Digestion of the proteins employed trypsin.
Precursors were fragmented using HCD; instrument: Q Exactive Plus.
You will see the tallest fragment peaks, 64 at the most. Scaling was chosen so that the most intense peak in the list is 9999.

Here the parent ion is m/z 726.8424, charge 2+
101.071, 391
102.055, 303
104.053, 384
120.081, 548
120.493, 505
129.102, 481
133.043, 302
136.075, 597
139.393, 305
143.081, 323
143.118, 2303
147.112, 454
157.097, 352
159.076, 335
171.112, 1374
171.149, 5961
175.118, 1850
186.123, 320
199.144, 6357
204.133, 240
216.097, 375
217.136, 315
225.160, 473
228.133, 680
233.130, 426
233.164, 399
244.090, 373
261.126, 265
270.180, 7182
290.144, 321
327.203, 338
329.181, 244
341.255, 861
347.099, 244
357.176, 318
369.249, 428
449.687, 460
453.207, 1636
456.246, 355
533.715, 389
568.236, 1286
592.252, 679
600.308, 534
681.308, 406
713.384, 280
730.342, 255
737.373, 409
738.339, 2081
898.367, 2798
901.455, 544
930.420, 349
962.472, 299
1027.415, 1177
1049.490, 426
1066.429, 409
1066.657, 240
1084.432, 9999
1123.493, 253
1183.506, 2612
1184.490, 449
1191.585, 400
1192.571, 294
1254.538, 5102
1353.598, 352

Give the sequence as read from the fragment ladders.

A precursor at m/z 726.8424 with charge 2+ means a neutral mass of 1451.670 Da.

y series | from C-terminus | start H2O + H+ (19.018):
y1 175.118: +156.100 = R
y2 290.144: +115.026 = D
y3 453.207: +163.063 = Y
y4 568.236: +115.029 = D
y5 681.308: +113.072 = L/I
y6 738.339: +57.031 = G
y7 898.367: +160.028 = C(+57.02)
y8 1027.415: +129.048 = E
y9 1084.432: +57.017 = G
y10 1183.506: +99.074 = V
y11 1254.538: +71.032 = A
y12 1353.598: +99.060 = V
Difference between MH+ and the last y ion: 99.08 = V

b ions read from the N-terminal end; the starting point is a proton (1.007):
b2 199.144: +198.137 = tentatively V + V
b3 270.180: +71.036 = A
b4 369.249: +99.069 = V

The spectrum is assigned to VVAVGEC[+57.0215]GLDYDR, calculated mass 1451.671 Da. Caveat: nothing in these steps tells L from I.

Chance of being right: 0.99
Fragment ions: 175.12: y1; 290.14: y2; 453.21: y3; 568.24: y4; 681.31: y5; 738.34: y6; 898.37: y7; 449.69: y7(2+); 1027.42: y8; 1084.43: y9; 1183.51: y10; 592.25: y10(2+); 1254.54: y11; 1353.60: y12; 199.14: b2; 270.18: b3; 369.25: b4; 1066.43: y9-H2O; 533.72: y9-H2O(2+); 171.15: a2; 341.26: a4; 129.10: int(VG-CO); 143.12: int(VA-CO); 157.10: int(VG); 171.11: int(VA); 228.13: int(AVG); 327.20: int(VAVG); 347.10: int(GEC[+57.0215]); 357.18: int(AVGE); 102.06: immonium E; 133.04: immonium C(cam); 136.08: immonium Y